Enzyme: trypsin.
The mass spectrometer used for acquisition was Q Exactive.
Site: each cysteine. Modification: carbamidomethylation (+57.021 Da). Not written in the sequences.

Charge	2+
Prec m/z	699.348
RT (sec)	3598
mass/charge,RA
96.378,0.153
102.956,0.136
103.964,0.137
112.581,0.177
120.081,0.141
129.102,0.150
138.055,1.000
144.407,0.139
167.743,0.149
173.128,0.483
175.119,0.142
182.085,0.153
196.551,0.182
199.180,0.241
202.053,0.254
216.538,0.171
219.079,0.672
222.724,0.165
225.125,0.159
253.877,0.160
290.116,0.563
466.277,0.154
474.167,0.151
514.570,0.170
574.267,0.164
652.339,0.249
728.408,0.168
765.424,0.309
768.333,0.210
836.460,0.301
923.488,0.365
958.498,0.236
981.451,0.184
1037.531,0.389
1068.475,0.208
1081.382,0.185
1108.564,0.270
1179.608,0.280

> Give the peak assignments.
y1 175.119
b2 219.079
b3 290.116
y6 652.339
y7 765.424
y8 836.460
y9 923.488
y10 1037.531
y11 1108.564
y12 1179.608

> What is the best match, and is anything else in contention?
AM(ox)AANSALSGYGIR
Assignment confidence: almost certain